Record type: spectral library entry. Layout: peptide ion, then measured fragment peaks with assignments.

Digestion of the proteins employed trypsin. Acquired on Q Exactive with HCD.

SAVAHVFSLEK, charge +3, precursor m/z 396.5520
101.072	6	?
102.056	13	E immonium
110.072	50	H immonium
120.081	69	F immonium
129.103	36	y1-H2O+
130.086	33	y1-NH3+
131.082	100	a2+
136.076	11	?
141.103	12	?
143.118	23	int. AV-CO
147.113	42	y1+
156.077	13	?
159.077	25	b2+
159.092	9	?
159.113	4	?
167.093	4	?
169.097	7	?
170.060	4	?
171.113	12	int. AV
173.129	14	int. SL-CO
175.120	14	?
183.113	3	int. SL-H2O
185.165	4	?
186.124	4	?
187.108	4	?
187.145	16	?
189.160	4	?
201.124	25	int. SL
209.104	24	int. AH
209.140	7	int. HV-CO
215.139	4	?
227.103	4	?
233.166	10	?
237.136	3	int. HV
251.151	7	?
258.145	14	b3+
276.156	11	y2+
284.126	14	?
284.163	7	?
284.198	4	?
301.500	9	?
308.172	26	int. VAH
341.193	7	?
361.189	7	?
389.242	6	y3+
407.239	4	int. VAHV
415.253	4	?
430.238	40	y7++
465.757	17	y8++
466.252	18	?
476.269	12	y4+
488.227	3	?
515.294	8	y9++
531.289	11	?
570.300	4	?
579.325	9	?
591.353	4	?
605.336	4	y5-H2O+
623.339	25	y5+
678.356	11	?
683.382	7	?
722.408	28	y6+
859.468	7	y7+
930.506	7	y8+
Match probability: 99%

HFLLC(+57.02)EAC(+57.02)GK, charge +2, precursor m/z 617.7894
102.055	6	E immonium
110.072	100	H immonium
120.081	9	F immonium
129.103	21	y1-H2O+
130.087	8	y1-NH3+
133.043	9	C(cam) immonium
136.076	26	?
138.067	5	?
143.118	4	?
147.113	13	y1+
156.077	25	?
158.093	3	?
175.119	6	?
186.087	13	?
186.124	3	y2-H2O+
189.160	14	?
201.124	10	?
204.135	11	y2+
215.140	3	?
222.095	5	?
233.166	3	int. FL-CO
243.134	5	?
244.166	3	?
249.160	12	?
257.140	37	a2+
261.158	9	int. FL
277.155	8	?
285.135	51	b2+
299.173	12	?
301.194	9	?
301.503	10	?
318.174	7	?
318.205	10	?
319.207	17	?
327.205	5	?
361.121	3	int. C(+57.02)EA
364.167	17	y3+
370.168	5	?
380.209	20	b3-H2O+
391.200	26	?
398.167	3	?
398.220	10	b3+
417.247	8	?
428.214	5	?
429.218	13	?
431.286	3	?
432.289	11	?
435.204	10	y4+
511.302	5	b4+
553.374	3	?
564.249	5	y5+
575.325	6	?
599.357	6	?
600.345	20	?
608.784	3	p-H2O++
623.772	3	?
671.335	3	b5+
724.276	15	y6+
800.376	3	b6+
837.357	19	y7+
871.414	6	b7+
899.434	5	?
950.446	37	y8+
1097.513	27	y9+
Match probability: 99%

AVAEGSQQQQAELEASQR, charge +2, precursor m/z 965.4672
143.118	22	a2+
171.113	45	b2+
175.119	23	y1+
201.087	30	int. AE
216.099	7	int. SQ
216.465	6	?
240.097	6	int. AEG-H2O
242.151	35	b3+
257.125	15	int. QQ
258.108	16	int. AEG
303.177	16	y2+
343.199	7	a4+
368.154	6	?
371.193	17	b4+
390.211	57	y3+
402.166	6	int. EGSQ
455.191	15	?
461.247	100	y4+
473.201	7	?
497.238	5	b6-H2O+
515.249	6	b6+
530.227	7	?
583.247	6	?
590.288	75	y5+
601.258	6	?
625.298	5	b7-H2O+
640.270	5	?
643.306	8	b7+
658.285	6	?
699.330	5	?
700.343	6	?
703.376	73	y6+
771.364	20	b8+
780.874	6	?
814.397	8	y7-H2O+
832.417	64	y7+
857.372	7	?
862.902	6	?
871.908	13	y16-NH3++
880.415	20	y16++
899.417	17	b9+
903.457	99	y8+
956.960	5	p-NH3++
1011.468	6	?
1014.479	15	y9-NH3+
1027.473	14	b10+
1031.511	84	y9+
1098.522	8	b11+
1142.534	17	y10-NH3+
1143.552	8	?
1159.574	84	y10+
1227.556	6	b12+
1270.600	18	y11-NH3+
1287.627	78	y11+
1398.655	14	y12-NH3+
1415.693	25	y12+
1502.726	24	y13+
1503.708	19	?
1542.703	7	y14-NH3+
1559.750	43	y14+
1671.777	6	y15-NH3+
1688.765	8	y15+
1689.745	6	?
1759.821	5	y16+
Match probability: 99%

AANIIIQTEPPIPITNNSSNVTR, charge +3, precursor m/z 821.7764
101.071	9	Q immonium
104.053	12	?
110.072	7	?
120.081	20	?
129.103	9	?
136.076	29	?
147.077	13	?
147.113	8	?
159.092	15	?
175.119	17	y1+
183.150	46	int. PI-CO
185.165	8	?
200.140	4	?
201.124	7	int. VT
211.144	21	int. PI
213.160	10	?
216.099	7	int. TN
233.165	8	?
242.150	8	int. IQ
257.124	28	b3+
272.173	17	?
280.203	16	?
301.523	5	?
308.197	20	int. PPI
342.214	17	a4+
370.209	35	b4+
455.299	8	a5+
466.268	7	b5-NH3+
483.294	32	b5+
576.313	9	y5+
578.312	13	?
592.804	7	y11-H2O++
593.295	19	y11-NH3++
596.379	12	b6+
601.810	68	y11++
658.315	20	?
663.344	16	y6+
666.354	8	?
724.442	6	b7+
738.317	7	?
746.886	12	y14-NH3++
755.406	83	y14++
777.391	14	y7+
779.419	7	?
807.479	7	b8-H2O+
828.444	8	?
840.389	7	?
863.415	6	?
891.430	26	y8+
917.421	7	?
936.519	16	b9-H2O+
937.506	9	b9-NH3+
954.529	17	b9+
963.485	11	?
975.454	9	y9-NH3+
981.412	12	?
992.476	63	y9+
1046.551	8	?
1056.542	4	?
1105.547	12	?
1155.600	8	?
1185.587	13	y11-NH3+
1202.615	100	y11+
1509.815	14	y14+
Match probability: 99%